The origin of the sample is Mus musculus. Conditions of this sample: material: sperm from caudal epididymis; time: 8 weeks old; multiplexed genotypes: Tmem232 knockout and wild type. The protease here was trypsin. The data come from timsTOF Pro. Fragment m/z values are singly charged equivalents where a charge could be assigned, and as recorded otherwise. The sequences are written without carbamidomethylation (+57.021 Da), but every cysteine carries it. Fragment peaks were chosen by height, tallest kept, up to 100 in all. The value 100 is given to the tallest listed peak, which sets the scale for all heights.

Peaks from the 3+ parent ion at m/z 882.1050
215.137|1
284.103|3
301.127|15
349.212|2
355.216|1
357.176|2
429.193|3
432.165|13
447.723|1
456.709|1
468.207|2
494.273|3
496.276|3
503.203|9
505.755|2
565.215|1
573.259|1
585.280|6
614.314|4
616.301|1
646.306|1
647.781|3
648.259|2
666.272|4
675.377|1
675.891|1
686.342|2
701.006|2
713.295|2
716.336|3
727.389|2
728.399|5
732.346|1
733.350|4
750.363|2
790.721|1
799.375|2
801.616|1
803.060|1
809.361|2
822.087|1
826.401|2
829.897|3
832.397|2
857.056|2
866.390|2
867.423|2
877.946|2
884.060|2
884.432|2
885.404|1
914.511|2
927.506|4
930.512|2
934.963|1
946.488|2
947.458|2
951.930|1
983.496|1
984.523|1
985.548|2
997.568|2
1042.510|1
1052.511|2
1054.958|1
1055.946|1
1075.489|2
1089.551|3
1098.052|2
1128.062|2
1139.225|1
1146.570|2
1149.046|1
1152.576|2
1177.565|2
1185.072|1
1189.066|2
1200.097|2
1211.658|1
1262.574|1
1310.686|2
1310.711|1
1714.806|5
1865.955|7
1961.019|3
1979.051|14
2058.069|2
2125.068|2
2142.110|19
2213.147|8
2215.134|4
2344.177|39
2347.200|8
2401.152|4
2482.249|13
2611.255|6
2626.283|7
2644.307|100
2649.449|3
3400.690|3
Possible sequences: {"YHMAYLSDGAWSPVRPAVFFTTK": "90%"}
Chemical formula: C125H178N30O32S | Monoisotopic mass: 2643.2944 Da | Explained intensity: 56% | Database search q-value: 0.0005 | Organism: Mus musculus
Fragment ions:
b2	301.127
y3	349.212
b3	432.165
y4	496.276
b4	503.203
b5-H2O	648.259
b5	666.272
y12^2	675.377
b7	866.390
y20-H2O^2	1098.052
y17	1865.955
y18-H2O	1961.019
y18	1979.051
y19-NH3	2125.068
y19	2142.110
y20	2213.147
y21	2344.177
parent	2644.307